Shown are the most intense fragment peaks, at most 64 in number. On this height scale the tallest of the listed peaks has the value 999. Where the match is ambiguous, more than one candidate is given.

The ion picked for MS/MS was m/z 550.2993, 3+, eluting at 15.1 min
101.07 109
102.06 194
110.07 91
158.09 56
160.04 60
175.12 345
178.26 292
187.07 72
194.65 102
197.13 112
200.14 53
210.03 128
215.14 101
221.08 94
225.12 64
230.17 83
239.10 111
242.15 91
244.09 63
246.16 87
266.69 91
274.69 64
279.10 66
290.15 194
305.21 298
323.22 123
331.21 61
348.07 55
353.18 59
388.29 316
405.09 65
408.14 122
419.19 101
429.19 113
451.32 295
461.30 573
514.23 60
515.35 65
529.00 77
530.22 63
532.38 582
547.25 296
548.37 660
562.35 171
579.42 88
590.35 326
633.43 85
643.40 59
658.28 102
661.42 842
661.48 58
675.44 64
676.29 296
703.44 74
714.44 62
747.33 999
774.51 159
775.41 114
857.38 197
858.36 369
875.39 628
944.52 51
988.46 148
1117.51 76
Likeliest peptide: VK[TMTpro]ELQAEQEDR
Confidence: very high
Alternative assignments: none in contention
Formula: C63[13C]7H118N18[15N]2O25
From protein: Vigilin (Hdlbp, Q8VDJ3)
Taxon: Mus musculus
Observed mass: 1647.876 Da
Residues the ladder does not order: none
What each peak is: y6 = 747.33, b3 = 661.42, y7 = 875.39, b2 = 532.38, y7-NH3 = 858.36, y1 = 175.12, tag ion = 305.21, y4 = 547.25, y5 = 676.29, y7-H2O = 857.38, Imm-E = 102.06, y2 = 290.15, K[TMTpro]E internal = 562.35, b4 = 774.51, y8 = 988.46, y10^2 = 775.41, y7-H2O^2 = 429.19, Imm-Q = 101.07, y5-H2O = 658.28, y3 = 419.19, LQ internal = 242.15, b2^2 = 266.69, a3 = 633.43, y9 = 1117.51, b2-NH3 = 515.35, K[TMTpro]EL internal = 675.44, y4-NH3 = 530.22, b3^2 = 331.21, b3-H2O = 643.40, y1-NH3 = 158.09

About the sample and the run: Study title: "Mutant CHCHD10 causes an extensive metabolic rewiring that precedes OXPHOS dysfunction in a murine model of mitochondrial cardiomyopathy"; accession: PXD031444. Organism: Mus musculus. Conditions of this sample: material: heart. The proteins underwent trypsin digestion. Fragmentation by HCD; spectra measured on Orbitrap Fusion Lumos.